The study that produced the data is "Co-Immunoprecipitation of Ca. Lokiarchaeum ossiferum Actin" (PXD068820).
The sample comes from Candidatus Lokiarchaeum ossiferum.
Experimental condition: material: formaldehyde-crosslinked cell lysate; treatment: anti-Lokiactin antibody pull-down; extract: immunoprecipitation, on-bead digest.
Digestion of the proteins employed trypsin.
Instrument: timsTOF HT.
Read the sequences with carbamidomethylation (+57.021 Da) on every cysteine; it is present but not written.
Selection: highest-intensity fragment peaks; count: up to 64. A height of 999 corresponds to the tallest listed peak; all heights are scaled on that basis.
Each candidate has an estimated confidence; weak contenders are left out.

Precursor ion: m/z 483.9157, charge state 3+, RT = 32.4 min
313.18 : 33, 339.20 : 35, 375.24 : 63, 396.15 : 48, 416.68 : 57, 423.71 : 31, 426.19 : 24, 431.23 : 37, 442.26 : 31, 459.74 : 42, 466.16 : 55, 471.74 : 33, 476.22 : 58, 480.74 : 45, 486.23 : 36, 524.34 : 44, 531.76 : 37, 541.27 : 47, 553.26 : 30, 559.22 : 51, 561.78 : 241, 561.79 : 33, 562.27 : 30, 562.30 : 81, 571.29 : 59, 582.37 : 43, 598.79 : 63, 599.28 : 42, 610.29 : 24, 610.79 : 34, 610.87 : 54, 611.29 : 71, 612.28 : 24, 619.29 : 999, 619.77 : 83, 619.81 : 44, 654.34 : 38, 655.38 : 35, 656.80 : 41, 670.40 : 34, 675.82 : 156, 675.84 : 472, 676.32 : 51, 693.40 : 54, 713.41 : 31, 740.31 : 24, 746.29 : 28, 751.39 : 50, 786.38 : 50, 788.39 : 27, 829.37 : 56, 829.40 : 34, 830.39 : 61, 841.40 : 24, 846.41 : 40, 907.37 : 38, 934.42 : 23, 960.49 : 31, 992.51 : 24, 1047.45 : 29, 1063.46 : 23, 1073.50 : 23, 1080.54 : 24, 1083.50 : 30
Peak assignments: 846.41 [y6], 423.71 [y6++], 561.78 [y8++], 619.29 [y9++], 675.84 [y10++], 442.26 [y3-NH3], 571.29 [y4-NH3], 829.37 [y6-NH3], 471.74 [y7-NH3++], 553.26 [y8-NH3++], 610.29 [y9-H2O++], 610.79 [y9-NH3++]
Matches:
- VLDYLEEEQRR (90%)
Mods: none
Precursor mass error: -0.5 ppm
Share of listed intensity explained: 48%
Bonds covered: 4 of 10
Source protein: Elongation factor 2 (NEF87_004973, A0ABY6HYS0)
Neutral mass: 1448.725 Da
Order not fixed by the main ion series: Y4-L5, E6-R11